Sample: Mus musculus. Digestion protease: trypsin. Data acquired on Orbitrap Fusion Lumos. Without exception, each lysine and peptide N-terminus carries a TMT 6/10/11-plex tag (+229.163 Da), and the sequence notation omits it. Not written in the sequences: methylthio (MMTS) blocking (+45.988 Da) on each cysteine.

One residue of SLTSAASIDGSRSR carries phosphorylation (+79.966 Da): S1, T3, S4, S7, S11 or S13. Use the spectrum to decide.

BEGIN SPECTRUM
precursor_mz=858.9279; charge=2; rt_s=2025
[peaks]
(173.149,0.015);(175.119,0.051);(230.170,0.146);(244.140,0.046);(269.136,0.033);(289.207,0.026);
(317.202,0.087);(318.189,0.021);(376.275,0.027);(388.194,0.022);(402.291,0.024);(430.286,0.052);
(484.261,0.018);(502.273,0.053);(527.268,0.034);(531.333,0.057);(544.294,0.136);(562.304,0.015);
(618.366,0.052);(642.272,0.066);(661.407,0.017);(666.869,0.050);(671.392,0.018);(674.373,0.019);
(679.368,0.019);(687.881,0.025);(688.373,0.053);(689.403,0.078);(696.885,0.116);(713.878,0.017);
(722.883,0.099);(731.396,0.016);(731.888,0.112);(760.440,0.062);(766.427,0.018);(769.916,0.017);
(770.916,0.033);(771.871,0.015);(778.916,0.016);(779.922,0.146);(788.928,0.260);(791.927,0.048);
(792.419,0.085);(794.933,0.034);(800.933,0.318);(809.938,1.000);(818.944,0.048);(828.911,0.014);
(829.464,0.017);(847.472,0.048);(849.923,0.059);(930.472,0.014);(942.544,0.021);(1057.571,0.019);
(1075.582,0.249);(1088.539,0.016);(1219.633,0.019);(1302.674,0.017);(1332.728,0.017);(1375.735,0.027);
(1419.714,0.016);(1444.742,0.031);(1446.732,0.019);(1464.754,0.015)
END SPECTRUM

The site that agrees with b12++ at 688.373, b11+ at 1219.633 and b12+ at 1375.735 is S13 and not S11. S13 accounts for y5+ at 642.272, b12++ at 688.373 and b9+ at 1075.582, which S7 cannot do. The evidence from y5+ at 642.272, b5+ at 689.403 and b9+ at 1075.582 fits S13 and not S4. S13 is the site: SLTSAASIDGSRS(+79.97)R.

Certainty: 0.99
Interpreted peaks:
175.12 y1+
230.17 intact tag
244.14 y2-H3PO4+
289.21 a1+
317.20 b1+
402.29 a2+
430.29 b2+
531.33 b3+
544.29 y5-H3PO4+
618.37 b4+
642.27 y5+
661.41 a5+
671.39 b5-H2O+
679.37 b12-H2O++
688.37 b12++
689.40 b5+
722.88 b13-H3PO4++
760.44 b6+
771.87 b13++
809.94 prec-H3PO4++
829.46 b7-H2O+
847.47 b7+
849.92 prec-H2O++
930.47 y9-H3PO4+
942.54 b8-H2O+
1057.57 b9-H2O+
1075.58 b9+
1088.54 y11-H3PO4+
1219.63 b11+
1302.67 y13-H3PO4+
1375.74 b12+